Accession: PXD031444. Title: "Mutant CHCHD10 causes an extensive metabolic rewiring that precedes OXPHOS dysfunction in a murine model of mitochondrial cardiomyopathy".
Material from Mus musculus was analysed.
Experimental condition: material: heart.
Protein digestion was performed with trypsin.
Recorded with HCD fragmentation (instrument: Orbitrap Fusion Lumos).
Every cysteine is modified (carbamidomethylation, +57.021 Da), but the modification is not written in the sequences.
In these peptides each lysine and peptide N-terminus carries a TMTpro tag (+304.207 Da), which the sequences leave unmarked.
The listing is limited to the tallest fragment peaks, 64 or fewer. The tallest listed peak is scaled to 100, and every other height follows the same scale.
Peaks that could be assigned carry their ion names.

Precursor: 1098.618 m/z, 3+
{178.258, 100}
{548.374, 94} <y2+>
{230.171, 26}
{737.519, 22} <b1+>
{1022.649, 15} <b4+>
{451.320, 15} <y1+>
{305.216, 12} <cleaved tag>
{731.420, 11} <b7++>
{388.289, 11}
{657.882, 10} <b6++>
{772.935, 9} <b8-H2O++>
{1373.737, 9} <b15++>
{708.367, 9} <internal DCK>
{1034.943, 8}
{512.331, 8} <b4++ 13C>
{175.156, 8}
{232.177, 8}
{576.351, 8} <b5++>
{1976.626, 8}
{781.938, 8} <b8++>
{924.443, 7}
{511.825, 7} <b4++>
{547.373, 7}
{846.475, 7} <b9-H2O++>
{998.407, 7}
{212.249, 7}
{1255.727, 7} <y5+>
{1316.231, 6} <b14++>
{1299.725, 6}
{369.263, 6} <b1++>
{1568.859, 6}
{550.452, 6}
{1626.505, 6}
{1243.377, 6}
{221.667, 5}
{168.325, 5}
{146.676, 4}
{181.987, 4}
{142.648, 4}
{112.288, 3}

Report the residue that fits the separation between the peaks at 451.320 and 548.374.
Gap 97.054: proline (P), residue mass 97.053.

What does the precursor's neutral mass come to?
That works out to 3292.832 Da: (m/z − 1.00728) × 3.

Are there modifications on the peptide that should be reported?
No.

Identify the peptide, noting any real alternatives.
KIGDEYFTFITDCKDPK
Probability: 0.99

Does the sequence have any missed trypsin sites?
Uncut after K1 and K14; total 2.

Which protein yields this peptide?
T-complex protein 1 subunit gamma (Cct3, P80318), residues 354 to 370.

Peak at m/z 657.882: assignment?
What appears at m/z 657.882 is b6++, namely the first 6 residues (KIGDEY), charge 2+.